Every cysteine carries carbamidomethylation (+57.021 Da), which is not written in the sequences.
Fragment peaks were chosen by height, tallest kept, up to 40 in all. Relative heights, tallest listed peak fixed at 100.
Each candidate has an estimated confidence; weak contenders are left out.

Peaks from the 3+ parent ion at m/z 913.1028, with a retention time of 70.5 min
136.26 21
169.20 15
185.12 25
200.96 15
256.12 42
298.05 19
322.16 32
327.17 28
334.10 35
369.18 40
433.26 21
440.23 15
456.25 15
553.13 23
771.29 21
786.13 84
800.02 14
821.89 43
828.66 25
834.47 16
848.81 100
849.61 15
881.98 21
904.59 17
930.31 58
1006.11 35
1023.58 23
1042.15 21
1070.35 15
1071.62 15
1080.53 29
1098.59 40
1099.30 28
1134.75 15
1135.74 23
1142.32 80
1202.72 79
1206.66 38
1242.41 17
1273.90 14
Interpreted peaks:
  334.10 b3-H2O
  433.26 b4-H2O
  440.23 b7 2+
  771.29 y6 or y14 2+
  800.02 y15 2+
  848.81 y16 2+
  930.31 y17 2+
Top hit: YSTVQNWYPGDNEGKGGIYNFVTK (confidence 60%)

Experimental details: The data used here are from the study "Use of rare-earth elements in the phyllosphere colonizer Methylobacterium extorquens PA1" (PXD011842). Sample species: Methylorubrum extorquens PA1. Sample details: strain: PA1; material: bacterial cells. Proteolysis was carried out with trypsin. Fragment spectra were generated by HCD and measured on Orbitrap Fusion. Expect fragment mass errors of up to 0.5 m/z.